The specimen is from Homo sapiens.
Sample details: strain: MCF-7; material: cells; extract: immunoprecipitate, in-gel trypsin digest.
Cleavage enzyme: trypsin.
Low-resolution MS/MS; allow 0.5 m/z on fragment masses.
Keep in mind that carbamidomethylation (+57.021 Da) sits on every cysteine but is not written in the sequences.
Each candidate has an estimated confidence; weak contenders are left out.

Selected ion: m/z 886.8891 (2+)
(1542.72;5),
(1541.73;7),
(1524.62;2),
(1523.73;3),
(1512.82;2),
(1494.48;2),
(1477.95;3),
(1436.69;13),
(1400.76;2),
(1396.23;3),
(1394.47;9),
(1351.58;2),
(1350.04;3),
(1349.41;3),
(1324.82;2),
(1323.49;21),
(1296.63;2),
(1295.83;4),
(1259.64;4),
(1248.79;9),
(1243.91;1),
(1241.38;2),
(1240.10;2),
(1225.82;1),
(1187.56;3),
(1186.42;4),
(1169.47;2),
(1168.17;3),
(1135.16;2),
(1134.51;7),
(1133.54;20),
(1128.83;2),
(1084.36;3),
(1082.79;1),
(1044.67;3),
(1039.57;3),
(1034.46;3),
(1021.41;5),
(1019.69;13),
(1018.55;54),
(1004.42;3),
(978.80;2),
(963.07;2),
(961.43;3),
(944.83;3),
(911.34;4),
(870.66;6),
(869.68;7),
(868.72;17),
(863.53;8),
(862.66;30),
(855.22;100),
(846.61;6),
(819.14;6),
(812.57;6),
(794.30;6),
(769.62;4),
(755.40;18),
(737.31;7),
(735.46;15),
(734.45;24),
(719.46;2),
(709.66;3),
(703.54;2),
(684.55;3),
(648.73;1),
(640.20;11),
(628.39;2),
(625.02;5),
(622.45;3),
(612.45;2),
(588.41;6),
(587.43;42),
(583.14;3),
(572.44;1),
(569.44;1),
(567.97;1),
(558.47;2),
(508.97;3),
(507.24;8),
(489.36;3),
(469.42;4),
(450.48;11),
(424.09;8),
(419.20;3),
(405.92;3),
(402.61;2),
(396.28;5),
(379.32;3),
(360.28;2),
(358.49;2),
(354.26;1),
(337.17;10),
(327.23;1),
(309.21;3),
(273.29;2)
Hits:
1. [Acetyl]-MYSTDDGVQFHAFGR (prob. 85%)
PTMs: acetylation on the N-terminus | Elemental formula: C78H109N21O25S | Bonds covered: 12 of 14 | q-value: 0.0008 | Species: Homo sapiens | Observed mass: 1771.764 Da
Annotated peaks: 379.32 (y3), 450.48 (y4), 587.43 (y5), 734.45 (y6), 862.66 (y7), 961.43 (y8), 1018.55 (y9), 1133.54 (y10), 1248.79 (y11), 625.02 (y11++), 1436.69 (y13), 337.17 (b2), 424.09 (b3), 640.20 (b5), 755.40 (b6), 911.34 (b8), 1039.57 (b9), 1186.42 (b10), 1323.49 (b11), 1394.47 (b12), 1541.73 (b13), 507.24 (b4-H2O), 622.45 (b5-H2O), 737.31 (b6-H2O), 794.30 (b7-H2O), 1021.41 (b9-H2O), 1523.73 (b13-H2O), 309.21 (a2), 396.28 (a3), 588.41 (y5 isotope), 863.53 (y7 isotope), 1019.69 (y9 isotope), 1134.51 (y10 isotope), 1187.56 (b10 isotope), 1542.72 (b13 isotope)